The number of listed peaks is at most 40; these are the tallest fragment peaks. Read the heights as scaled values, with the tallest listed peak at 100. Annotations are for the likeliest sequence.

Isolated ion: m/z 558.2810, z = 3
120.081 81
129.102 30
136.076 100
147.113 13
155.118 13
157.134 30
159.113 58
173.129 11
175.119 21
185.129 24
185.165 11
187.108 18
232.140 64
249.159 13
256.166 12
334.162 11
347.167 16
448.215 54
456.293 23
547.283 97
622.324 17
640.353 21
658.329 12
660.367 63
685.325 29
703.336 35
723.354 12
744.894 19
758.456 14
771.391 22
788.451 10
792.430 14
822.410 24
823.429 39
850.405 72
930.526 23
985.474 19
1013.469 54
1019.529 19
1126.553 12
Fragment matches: {"y1 +R": 175.12, "y2 +G": 232.14, "y3 +D": 347.17, "y4 +T": 448.22, "y5 +V": 547.28, "y6 +I": 660.37, "y7 +Y": 823.43, "b7": 703.34, "b8 +F": 850.41, "b9 +Y": 1013.47, "b10 +I": 1126.55, "b7-H2O": 685.33, "a8": 822.41, "a9": 985.47, "Imm-F": 120.08, "Imm-Y": 136.08}
Call: RGDVTSSFYIVTDGR
Confidence: 99%
Formula: C72H113N21O25
Monoisotopic mass: 1671.8216 Da
Backbone bonds with an ion: 8 of 14
Source protein: Cyclic nucleotide-binding domain-containing protein (hoxI, Q79IN9)
Protein positions: 49-63
Order not shown by the fragments: R1-S7

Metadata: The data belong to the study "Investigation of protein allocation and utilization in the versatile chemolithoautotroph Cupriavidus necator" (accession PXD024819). This sample is of Cupriavidus necator H16 origin. The sample: strain: H16 (DSM 428); genome: GCA_000009285.2; material: whole cells; setting: chemostat steady state; medium: minimal medium, ammonium limitation (fructose carbon source); dilution rate: 0.20 per hour. Proteins were subjected to digestion with trypsin. Instrument: Q Exactive HF; fragmentation: HCD.